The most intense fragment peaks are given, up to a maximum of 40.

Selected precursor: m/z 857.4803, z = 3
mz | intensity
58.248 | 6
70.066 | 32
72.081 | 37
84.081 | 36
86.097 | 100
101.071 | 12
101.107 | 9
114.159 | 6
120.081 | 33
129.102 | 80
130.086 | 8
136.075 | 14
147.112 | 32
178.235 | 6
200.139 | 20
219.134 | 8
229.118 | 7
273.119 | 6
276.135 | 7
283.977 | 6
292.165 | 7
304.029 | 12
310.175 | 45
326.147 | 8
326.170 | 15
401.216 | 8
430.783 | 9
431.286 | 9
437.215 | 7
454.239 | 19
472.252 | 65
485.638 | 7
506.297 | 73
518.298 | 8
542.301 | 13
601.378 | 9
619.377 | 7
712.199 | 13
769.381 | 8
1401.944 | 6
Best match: KANSAPAEFQPLDLLDKLIPVYK
Confidence: 0.90
PTMs: none
Molecular formula: C120H192N28O34
Theoretical neutral mass: 2569.4156 Da
Mass error: +1.4 ppm
Bonds covered: 10 of 22
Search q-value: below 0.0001
Protein match: 5-methyltetrahydropteroyltriglutamate--homocysteine S-methyltransferase (CNAG_01890, J9VXF1)
Position in protein: 173-195
Stretches of unproven order: K1-A2, N3-S4, P6-E8, F9-D13, L14-D16, K17-L18, P20-V21
Peak labels:
147.112	y1 +K
310.175	y2 +Y
506.297	y4 +PV
619.377	y5 +I
430.783	y7^2+ +KL
601.378	y10^2+ +LLD
200.139	b2 +KA
401.216	b4 +NS
472.252	b5 +A
769.381	b8 +PAE
129.102	y1-H2O
130.086	y1-NH3
292.165	y2-H2O
454.239	b5-H2O
101.107	a1
229.118	int LD
273.119	int ANS
276.135	int FQ
326.170	int PLD
70.066	imm(P)
72.081	imm(V)
84.081	imm(K-NH3)
86.097	imm(L/I)
101.071	imm(Q)
120.081	imm(F)
136.075	imm(Y)
431.286	y7^2+ M+1

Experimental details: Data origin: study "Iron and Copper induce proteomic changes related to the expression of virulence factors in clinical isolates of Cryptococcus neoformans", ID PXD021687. Source organism: Cryptococcus neoformans VNI. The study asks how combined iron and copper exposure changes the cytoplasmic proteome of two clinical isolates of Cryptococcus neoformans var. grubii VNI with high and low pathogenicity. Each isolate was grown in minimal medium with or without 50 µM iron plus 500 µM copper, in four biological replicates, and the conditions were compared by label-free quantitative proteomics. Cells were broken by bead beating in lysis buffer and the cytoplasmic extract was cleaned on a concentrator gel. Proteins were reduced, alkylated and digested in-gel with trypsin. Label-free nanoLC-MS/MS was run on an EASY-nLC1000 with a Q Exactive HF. Sample details: strain: clinical isolate 2807 (VNI); material: cytoplasmic protein extract of yeast cells; medium: minimal medium. The protease used was trypsin. The spectra were recorded on Q Exactive HF.